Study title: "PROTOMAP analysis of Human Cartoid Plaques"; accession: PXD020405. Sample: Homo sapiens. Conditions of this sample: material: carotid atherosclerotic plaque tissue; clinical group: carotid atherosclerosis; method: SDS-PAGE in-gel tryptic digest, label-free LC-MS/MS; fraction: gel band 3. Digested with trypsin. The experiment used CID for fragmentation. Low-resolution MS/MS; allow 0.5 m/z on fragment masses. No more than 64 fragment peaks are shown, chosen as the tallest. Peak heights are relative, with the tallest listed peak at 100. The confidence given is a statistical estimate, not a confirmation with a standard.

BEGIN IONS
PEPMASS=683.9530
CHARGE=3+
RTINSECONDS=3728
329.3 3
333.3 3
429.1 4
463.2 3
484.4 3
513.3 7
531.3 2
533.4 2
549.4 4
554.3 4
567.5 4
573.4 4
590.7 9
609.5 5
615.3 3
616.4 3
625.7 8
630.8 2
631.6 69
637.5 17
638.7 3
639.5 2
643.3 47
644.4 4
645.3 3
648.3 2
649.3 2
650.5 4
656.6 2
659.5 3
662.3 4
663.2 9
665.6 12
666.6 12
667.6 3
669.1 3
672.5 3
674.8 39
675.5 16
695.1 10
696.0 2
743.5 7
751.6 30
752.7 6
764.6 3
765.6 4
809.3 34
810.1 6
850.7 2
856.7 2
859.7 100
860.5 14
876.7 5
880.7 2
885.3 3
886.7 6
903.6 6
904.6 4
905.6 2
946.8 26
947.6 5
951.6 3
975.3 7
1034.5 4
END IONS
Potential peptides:
1. TGC[Propionamide]TDINEC[Carbamidomethyl]EIGAHNC[Carbamidomethyl]GK (good)
Mods: propionamide on C3, carbamidomethylation on C9 and carbamidomethylation on C16 | Error: +1.1 ppm | Bonds covered: 7 of 17 | From protein: Fibrillin-1 (FBN1, P35555) | Protein positions: 1318-1335 | Precursor neutral mass: 2048.837 Da | Residues whose order the peaks leave open: T1-G2, E8-A13, H14-K18
Peaks accounted for:
859.7: y15++
631.6: y16+++
809.3: y14++
751.6: y13++
946.8: y16++
637.5: y11++
695.1: y12++
662.3: b6
615.3: y5